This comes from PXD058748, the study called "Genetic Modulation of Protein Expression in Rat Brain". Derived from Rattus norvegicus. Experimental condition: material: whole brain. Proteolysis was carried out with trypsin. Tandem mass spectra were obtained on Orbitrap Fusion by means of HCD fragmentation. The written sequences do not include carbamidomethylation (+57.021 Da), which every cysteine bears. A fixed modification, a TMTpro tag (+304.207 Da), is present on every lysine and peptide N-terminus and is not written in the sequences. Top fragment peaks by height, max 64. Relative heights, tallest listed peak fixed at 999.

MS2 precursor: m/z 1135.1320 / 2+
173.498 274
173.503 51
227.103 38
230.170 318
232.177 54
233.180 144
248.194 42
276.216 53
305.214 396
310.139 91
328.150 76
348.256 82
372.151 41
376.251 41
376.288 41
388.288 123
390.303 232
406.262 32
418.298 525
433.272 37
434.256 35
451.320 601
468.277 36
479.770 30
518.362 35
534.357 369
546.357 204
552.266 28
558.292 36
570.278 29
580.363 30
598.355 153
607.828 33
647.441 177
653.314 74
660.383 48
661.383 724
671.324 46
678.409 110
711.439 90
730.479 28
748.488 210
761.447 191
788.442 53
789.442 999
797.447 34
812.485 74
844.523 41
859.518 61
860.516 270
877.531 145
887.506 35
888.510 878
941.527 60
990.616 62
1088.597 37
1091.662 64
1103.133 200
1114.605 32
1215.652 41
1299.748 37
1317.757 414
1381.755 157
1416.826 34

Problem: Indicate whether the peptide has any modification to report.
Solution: Yes, record oxidation on M13.

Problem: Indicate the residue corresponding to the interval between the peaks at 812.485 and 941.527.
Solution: A gap of 129.042 fits glutamate (E), residue mass 129.043.

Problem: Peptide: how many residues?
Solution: Its length is 14 residues.

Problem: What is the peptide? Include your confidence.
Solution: LQDQVPETIETLM[Oxidation]K
Confidence: secure, 99%
Other contenders: none found

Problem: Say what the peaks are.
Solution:
mz,ion
789.442,b4
888.510,b5
661.383,b3
451.320,y1
418.298,b1
1317.757,y9-CH4SO
305.214,whole tag
534.357,y2-CH4SO
860.516,a5
390.303,a1
748.488,y4-CH4SO
546.357,b2
1103.133,prec-CH4SO++
761.447,a4
647.441,y3-CH4SO
1381.755,y9
598.355,y2
877.531,y5-CH4SO
310.139,internal PET-H2O
711.439,y3
328.150,internal PET
812.485,y4
1091.662,y7-CH4SO
990.616,y6-CH4SO
941.527,y5
671.324,internal PETIET
372.151,internal QDQ
1215.652,b8
227.103,internal PE
518.362,a2
1416.826,y10-CH4SO
1114.605,b7
570.278,internal PETIE

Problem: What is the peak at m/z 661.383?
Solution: The annotation at m/z 661.383 is b3, which stands for the first 3 residues (LQD), charge 1+.

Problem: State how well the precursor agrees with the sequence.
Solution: Since the calculated m/z is 1135.1339, the error works out to -1.7 ppm.

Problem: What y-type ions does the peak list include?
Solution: y1, y2, y3, y4, y5 and y9.